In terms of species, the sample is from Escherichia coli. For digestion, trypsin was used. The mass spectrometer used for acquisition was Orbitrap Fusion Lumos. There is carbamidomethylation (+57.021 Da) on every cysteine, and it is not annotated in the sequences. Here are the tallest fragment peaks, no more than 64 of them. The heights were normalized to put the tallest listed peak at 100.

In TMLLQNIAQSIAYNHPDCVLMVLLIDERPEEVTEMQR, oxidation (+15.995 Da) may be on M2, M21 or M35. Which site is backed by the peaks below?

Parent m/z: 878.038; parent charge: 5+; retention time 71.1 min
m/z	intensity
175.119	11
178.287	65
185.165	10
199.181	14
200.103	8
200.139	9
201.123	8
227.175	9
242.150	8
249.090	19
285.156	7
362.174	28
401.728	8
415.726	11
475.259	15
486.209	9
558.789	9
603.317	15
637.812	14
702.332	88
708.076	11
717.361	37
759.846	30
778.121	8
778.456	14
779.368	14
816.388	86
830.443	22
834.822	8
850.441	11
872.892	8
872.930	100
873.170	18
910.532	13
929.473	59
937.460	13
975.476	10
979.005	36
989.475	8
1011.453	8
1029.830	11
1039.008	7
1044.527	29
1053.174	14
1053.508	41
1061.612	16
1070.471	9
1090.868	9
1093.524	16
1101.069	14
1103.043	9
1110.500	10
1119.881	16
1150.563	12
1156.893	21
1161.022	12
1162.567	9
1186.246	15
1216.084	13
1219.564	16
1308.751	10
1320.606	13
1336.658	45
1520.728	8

The site turns out to be M2: TM[Oxidation]LLQNIAQSIAYNHPDCVLMVLLIDERPEEVTEMQR. On the basis of b6 at 717.361, y17(2+) at 1044.527 and y22(2+) at 1336.658, the site that fits is M2, not M21. Putting the modification on M2 matches y11(2+) at 702.332, y13(2+) at 816.388 and y14(2+) at 872.930; putting it on M35 does not.

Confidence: 98%
Marked peaks: 175.119 is y1 | 199.181 is int(LL-CO) | 200.103 is int(AQ) | 201.123 is int(SI) | 227.175 is int(LL) | 242.150 is int(LQ) | 249.090 is b2 | 362.174 is b3 | 475.259 is b4 | 486.209 is int(AYNH) | 603.317 is b5 | 637.812 is y10(2+) | 702.332 is y11(2+) | 717.361 is b6 | 759.846 is y12(2+) | 816.388 is y13(2+) | 830.443 is b7 | 872.930 is y14(2+) | 929.473 is y15(2+) | 979.005 is y16(2+) | 1044.527 is y17(2+) | 1053.174 is y26(3+) | 1053.508 is y26(3+) iso1 | 1090.868 is y27(3+) | 1093.524 is b19(2+) | 1101.069 is y18(2+) | 1119.881 is y28(3+) | 1162.567 is y29(3+) | 1186.246 is y30(3+) | 1336.658 is y22(2+)